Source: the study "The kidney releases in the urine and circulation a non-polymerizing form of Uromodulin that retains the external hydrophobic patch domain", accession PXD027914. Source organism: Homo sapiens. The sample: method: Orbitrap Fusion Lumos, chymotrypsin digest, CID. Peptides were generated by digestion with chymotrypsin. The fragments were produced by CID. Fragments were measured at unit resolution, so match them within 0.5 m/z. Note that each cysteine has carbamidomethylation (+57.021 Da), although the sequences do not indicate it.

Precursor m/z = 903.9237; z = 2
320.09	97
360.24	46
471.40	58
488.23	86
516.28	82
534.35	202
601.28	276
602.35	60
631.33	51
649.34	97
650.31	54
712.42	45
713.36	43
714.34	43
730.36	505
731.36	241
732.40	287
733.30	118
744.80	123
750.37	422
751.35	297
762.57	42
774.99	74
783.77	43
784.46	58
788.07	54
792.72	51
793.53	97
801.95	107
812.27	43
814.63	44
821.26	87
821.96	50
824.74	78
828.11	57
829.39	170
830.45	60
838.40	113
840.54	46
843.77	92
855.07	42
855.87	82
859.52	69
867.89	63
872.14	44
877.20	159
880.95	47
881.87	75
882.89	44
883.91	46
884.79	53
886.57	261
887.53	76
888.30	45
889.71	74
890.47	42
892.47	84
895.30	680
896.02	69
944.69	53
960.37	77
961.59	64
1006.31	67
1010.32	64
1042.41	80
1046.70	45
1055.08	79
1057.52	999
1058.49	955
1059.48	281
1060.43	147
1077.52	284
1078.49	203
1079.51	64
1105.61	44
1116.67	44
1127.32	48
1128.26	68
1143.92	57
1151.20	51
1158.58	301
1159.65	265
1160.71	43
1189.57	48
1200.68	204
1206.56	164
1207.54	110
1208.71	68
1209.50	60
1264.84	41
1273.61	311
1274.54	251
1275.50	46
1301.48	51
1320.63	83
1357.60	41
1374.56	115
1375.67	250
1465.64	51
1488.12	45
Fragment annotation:
| m/z | ion |
|---|---|
| 360.24 | y3 +HGF |
| 488.23 | y4 +Q |
| 601.28 | y5 +I |
| 730.36 | y6 +E |
| 1057.52 | y9 +PMV |
| 1158.58 | y10 +T |
| 1273.61 | y11 +D |
| 1374.56 | y12 +T |
| 801.95 | y14(2+) +N[Deamidated]L |
| 320.09 | b3 +GFN[Deamidated] |
| 534.35 | b5 +LT |
| 649.34 | b6 +D |
| 750.37 | b7 +T |
| 1077.52 | b10 +PMV |
| 1206.56 | b11 +E |
| 712.42 | y6-18 |
| 1357.60 | y12-17 |
| 516.28 | b5-18 |
| 631.33 | b6-18 |
| 732.40 | b7-18 |
| 1189.57 | b11-17 |
| 829.39 | y7 or b8-18 |
| 895.30 | p-18(2+) |
| 602.35 | y5+i |
| 650.31 | b6+i |
| 731.36 | y6+i |
| 1078.49 | b10+i |
| 1159.65 | y10+i |
| 1207.54 | b11+i |
| 1274.54 | y11+i |
Proposed sequence: GFN[Deamidated]LTDTPMVEIQHGF
Assignment confidence: highly likely
PTMs: deamidation on N3 | Molecular formula: C81H119N19O26S | Calculated mass: 1805.8294 Da | Share of listed intensity explained: 51% | Bonds covered: 10 of 15 | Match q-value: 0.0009 | Stretches of unproven order: G1-F2, P8-V10, H14-F16